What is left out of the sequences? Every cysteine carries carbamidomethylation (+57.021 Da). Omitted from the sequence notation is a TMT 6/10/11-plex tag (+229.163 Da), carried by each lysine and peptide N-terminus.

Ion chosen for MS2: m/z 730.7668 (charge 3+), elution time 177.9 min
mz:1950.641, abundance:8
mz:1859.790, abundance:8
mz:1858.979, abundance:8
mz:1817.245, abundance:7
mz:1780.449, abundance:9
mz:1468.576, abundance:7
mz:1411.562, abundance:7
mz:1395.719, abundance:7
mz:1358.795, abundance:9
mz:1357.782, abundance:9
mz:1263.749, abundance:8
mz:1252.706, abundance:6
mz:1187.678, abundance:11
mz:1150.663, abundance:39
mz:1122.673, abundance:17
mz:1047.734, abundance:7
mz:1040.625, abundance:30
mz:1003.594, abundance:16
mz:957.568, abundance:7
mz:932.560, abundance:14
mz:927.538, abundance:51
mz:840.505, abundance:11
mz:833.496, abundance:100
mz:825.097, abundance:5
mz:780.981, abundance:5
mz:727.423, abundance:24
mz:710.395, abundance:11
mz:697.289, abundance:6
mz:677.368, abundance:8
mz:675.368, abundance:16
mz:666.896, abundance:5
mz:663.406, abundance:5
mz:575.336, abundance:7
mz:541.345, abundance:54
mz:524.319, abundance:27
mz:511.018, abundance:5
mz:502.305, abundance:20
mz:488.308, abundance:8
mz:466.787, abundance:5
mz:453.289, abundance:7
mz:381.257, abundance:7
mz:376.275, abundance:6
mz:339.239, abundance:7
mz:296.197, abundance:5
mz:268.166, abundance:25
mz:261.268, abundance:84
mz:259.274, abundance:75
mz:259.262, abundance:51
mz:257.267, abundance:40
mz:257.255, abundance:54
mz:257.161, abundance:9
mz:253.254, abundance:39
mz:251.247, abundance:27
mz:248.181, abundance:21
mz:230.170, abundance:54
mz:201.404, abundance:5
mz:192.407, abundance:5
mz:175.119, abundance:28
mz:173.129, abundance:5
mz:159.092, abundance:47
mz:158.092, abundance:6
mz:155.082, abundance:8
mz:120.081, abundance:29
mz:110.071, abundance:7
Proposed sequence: KMDVAFISLWPGLVR 99%
Mods: only the fixed ones; Theoretical neutral mass: 2189.2800 Da; Precursor mass error: -0.7 ppm; Share of listed intensity explained: 53%; Source protein: Dehydrogenase/reductase SDR family member 1 (MGAL_10B047795, A0A8B6FPS0); Position in protein: 192-206; Precursor neutral mass: 2189.279 Da
Explained peaks:
- imm. F, 120.081
- int PG, 155.082
- y1-NH3, 158.092
- imm. W, 159.092
- y1, 175.119
- whole tag, 230.170
- y2-NH3, 257.161
- int PGL, 268.166
- b4^2, 466.787
- b5^2, 502.305
- y5-NH3, 524.319
- y5, 541.345
- b8-H2O^2, 666.896
- y6-NH3, 710.395
- y6, 727.423
- b3, 833.496
- y7, 840.505
- y8, 927.538
- b4, 932.560
- b5, 1003.594
- y9, 1040.625
- a6, 1122.673
- b6, 1150.663
- y10, 1187.678
- b7, 1263.749
- y12, 1357.782
- y12 M+1, 1358.795

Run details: Sample source (organism): Mytilus galloprovincialis. The study tests how two cryoprotectants, dimethyl sulfoxide and ethylene glycol, affect Mediterranean mussel oocytes, either alone with flash freezing or followed by monitored slow freezing, against seawater controls. Oocytes from four females were split into five treatments. The 20 samples were TMT-labelled and pooled, so each run holds a mix of conditions. Sample details: material: oocytes; multiplexed conditions: seawater control, DMSO 1.5 M, ethylene glycol 1.5 M, each cryoprotectant with flash freezing or monitored slow freezing; fraction: 8. Proteins were cut into peptides with trypsin. MS used: LTQ Orbitrap Elite.